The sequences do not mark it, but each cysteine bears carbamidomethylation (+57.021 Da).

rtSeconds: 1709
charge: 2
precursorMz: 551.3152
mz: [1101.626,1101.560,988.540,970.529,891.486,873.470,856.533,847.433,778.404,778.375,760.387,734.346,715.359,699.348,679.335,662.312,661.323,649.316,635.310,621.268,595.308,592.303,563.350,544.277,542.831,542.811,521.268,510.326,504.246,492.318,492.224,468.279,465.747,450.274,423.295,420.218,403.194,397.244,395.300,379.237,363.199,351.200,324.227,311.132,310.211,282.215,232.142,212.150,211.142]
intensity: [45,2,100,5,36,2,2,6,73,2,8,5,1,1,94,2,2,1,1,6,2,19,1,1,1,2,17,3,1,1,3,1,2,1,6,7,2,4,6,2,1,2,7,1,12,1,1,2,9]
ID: IPLVSATGSTR, almost certain, 99%
PTMs: none; Theoretical neutral mass: 1100.6190 Da; Precursor error: -2.8 ppm; Matched intensity: 90%; Source protein: aldehyde dehydrogenase (NAD(+)) (CCNA_01274, A0A0H3C7Q9); Location: 232-242; Organism: Caulobacter vibrioides; Precursor neutral mass: 1100.616 Da; Order not fixed by the main ion series: S9-R11
Assignments: y(3)+ (363.20) | y(4)+ (420.22) | y(5)+ (521.27) | y(6)+ (592.30) | y(7)+ (679.34) | y(8)+ (778.40) | y(9)+ (891.49) | y(10)+ (988.54) | b(2)+ (211.14) | b(3)+ (324.23) | b(4)+ (423.30) | b(5)+ (510.33) | y(4)-NH3+ (403.19) | y(7)-H2O+ (661.32) | y(7)-NH3+ (662.31) | y(8)-H2O+ (760.39) | y(9)-H2O+ (873.47) | y(10)-H2O+ (970.53) | b(5)-H2O+ (492.32) | b(6)-H2O+ (563.35) | a(4)+ (395.30) | prec+ (1101.63) | int PLV (310.21) | int PLVS (397.24) | int PLVSA (468.28)

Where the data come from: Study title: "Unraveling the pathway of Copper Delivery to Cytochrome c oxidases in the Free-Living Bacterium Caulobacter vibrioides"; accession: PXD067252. The analysed material came from Caulobacter vibrioides NA1000. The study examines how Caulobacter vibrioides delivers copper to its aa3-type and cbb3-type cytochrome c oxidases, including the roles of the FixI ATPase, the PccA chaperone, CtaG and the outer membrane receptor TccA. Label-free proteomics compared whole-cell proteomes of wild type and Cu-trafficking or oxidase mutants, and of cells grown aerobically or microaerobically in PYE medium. Sample conditions: strain: NA1000; material: whole cells. Proteolysis: trypsin. Acquired on timsTOF Pro.